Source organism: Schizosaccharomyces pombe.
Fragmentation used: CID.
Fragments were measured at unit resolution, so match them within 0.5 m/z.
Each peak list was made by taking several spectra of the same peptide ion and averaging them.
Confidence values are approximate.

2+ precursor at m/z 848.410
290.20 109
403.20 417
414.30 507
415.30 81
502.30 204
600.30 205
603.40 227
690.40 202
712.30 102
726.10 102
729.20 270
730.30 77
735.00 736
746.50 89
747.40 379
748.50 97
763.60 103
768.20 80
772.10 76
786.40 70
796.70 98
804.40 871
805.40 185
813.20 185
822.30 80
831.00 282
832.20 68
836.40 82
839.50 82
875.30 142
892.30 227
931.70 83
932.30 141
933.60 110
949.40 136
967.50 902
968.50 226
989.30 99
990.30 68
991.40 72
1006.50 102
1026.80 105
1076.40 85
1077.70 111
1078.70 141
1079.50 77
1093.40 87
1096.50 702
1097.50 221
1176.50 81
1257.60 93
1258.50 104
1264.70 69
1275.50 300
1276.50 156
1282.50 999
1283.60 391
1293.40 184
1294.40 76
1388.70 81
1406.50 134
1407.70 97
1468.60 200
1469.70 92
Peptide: NLWWEYGGSTVIDR
ID confidence: 99%
Alternatives: none in contention
Mods: none
Elemental formula: C78H110N20O23
Monoisotopic mass: 1694.8053 Da
Species: Schizosaccharomyces pombe
Peak assignments:
290.20	y2
403.20	y3
414.30	b3
415.30	b3 13C
502.30	y4
600.30	b4
603.40	y5
690.40	y6
712.30	b5-NH3
729.20	b5
735.00	y12^2
747.40	y7
748.50	y7 13C
786.40	y8-H2O
804.40	y8
805.40	y8 13C
839.50	parent-H2O^2
875.30	b6-NH3
892.30	b6
932.30	b7-NH3
949.40	b7
967.50	y9
968.50	y9 13C
989.30	b8-NH3
990.30	b8-NH3 13C
1006.50	b8
1076.40	b9-NH3
1093.40	b9
1096.50	y10
1097.50	y10 13C
1176.50	b10-H2O
1264.70	y11-H2O
1275.50	b11-H2O
1282.50	y11
1283.60	y11 13C
1388.70	b12-H2O
1468.60	y12
1469.70	y12 13C